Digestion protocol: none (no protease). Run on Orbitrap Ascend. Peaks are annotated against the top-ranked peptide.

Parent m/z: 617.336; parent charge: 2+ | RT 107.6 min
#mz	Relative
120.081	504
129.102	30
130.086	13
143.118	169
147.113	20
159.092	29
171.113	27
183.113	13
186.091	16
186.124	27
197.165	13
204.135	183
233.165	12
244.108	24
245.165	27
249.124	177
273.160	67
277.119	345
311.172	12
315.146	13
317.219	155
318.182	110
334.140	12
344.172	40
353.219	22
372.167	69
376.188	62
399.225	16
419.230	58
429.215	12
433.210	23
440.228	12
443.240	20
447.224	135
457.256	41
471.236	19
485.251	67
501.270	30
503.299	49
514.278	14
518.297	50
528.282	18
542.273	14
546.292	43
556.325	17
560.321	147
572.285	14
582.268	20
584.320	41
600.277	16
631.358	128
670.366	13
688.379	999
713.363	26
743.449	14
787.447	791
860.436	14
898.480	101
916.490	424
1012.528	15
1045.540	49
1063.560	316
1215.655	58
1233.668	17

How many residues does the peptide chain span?
Residue count: 12.

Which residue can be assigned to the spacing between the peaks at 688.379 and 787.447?
A residue mass of 99.068, that of valine (V), matches the observed gap of 99.068.

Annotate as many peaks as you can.
147.113 = y1 | 204.135 = y2 | 317.219 = y3 | 503.299 = y4 | 560.321 = y5 | 631.358 = y6 | 688.379 = y7 | 787.447 = y8 | 916.490 = y9 | 1063.560 = y10 | 171.113 = b2 | 318.182 = b3 | 447.224 = b4 | 546.292 = b5 | 129.102 = y1-H2O | 130.086 = y1-NH3 | 186.124 = y2-H2O | 898.480 = y9-H2O | 1045.540 = y10-H2O | 429.215 = b4-H2O | 528.282 = b5-H2O | 713.363 = b8-H2O | 1012.528 = b10-H2O | 143.118 = a2 | 419.230 = a4 | 518.297 = a5 | 1233.668 = parent | 244.108 = int. GW | 249.124 = int. FE-CO | 277.119 = int. FE | 315.146 = int. AGW | 372.167 = int. GAGW | 376.188 = int. FEV | 433.210 = int. FEVG | 120.081 = Imm-F | 159.092 = Imm-W

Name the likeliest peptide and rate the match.
GLFEVGAGWIGK
Confidence: 99%
Other contenders: none